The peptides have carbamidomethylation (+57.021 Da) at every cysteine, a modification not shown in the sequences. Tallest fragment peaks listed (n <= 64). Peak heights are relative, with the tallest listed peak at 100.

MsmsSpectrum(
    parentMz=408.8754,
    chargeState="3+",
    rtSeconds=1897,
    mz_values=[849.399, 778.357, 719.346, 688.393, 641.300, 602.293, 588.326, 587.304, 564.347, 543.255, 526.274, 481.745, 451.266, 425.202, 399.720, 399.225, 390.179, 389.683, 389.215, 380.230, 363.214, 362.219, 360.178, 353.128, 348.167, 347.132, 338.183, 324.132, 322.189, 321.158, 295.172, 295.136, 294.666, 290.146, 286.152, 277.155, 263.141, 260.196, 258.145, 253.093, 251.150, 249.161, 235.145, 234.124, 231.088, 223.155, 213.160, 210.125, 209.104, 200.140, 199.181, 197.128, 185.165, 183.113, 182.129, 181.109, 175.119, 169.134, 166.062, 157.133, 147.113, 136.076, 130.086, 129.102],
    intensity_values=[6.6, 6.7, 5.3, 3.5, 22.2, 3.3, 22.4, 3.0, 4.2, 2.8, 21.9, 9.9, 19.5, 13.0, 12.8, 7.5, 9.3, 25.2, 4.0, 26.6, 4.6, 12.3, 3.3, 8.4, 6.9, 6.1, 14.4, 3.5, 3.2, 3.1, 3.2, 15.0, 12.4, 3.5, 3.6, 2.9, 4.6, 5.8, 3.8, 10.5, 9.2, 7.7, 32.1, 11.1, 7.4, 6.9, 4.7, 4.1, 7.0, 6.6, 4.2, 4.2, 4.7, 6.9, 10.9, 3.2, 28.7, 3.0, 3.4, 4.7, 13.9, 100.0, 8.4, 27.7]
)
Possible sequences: {"YVLAHDHVDR": "99%"}
Modified residues: none
Theoretical neutral mass: 1223.6047 Da
Share of listed intensity explained: 47%
Cleavages seen: 8 of 9
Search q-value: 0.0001
Residues whose order the peaks leave open: Y1-V2
Explained peaks:
  136.076 imm. Y
  235.145 a2+
  175.119 y1+
  389.683 y6++
  641.300 y5+
  526.274 y4+
  425.202 y7++
  253.093 int. HD
  481.745 y8++
  209.104 int. AH
  778.357 y6+
  849.399 y7+
  213.160 int. VL
  185.165 int. VL-CO
  263.141 b2+
  389.215 y3+
  290.146 y2+
  324.132 int. AHD
  322.189 int. LAH
  181.109 int. AH-CO
  321.158 y5++

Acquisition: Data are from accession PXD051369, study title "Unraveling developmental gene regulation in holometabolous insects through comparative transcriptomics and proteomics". The biological material was derived from Bombyx mori. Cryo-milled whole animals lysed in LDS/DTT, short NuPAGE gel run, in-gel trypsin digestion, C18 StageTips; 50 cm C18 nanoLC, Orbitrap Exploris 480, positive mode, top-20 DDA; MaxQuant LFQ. Sample conditions: material: whole animal; time: egg, freshly laid (white); stage: egg. Proteins were digested with trypsin. Recorded with HCD fragmentation (instrument: Orbitrap Exploris 480).